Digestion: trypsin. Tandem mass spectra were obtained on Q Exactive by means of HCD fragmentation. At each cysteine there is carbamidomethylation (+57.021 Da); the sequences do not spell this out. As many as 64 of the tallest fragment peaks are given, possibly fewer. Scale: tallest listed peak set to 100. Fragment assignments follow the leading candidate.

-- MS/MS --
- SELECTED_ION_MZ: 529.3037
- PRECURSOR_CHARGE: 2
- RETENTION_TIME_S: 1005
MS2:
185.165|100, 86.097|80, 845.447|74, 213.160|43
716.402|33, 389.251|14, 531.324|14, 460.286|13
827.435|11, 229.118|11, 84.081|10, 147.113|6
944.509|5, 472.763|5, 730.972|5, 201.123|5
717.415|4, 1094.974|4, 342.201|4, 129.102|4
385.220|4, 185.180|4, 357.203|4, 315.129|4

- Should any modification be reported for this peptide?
  Yes, the peptide is modified: a diglycine remnant of ubiquitin on K8.

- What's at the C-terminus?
  Lysine, symbol K.

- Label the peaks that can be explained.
  84.08: K-NH3 immonium | 86.10: L/I immonium | 129.10: y1-H2O | 147.11: y1 | 185.17: a2 | 201.12: int(VE-CO) | 213.16: b2 | 229.12: int(VE) | 315.13: int(EGQ) | 342.20: b3 | 385.22: int(AAK[GG]) | 389.25: y2 | 460.29: y3 | 472.76: y8++ | 531.32: y4 | 716.40: y6 | 827.44: y7-H2O | 845.45: y7 | 944.51: y8

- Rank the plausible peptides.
  IVEGQAAK[GG]K (prob. 99%)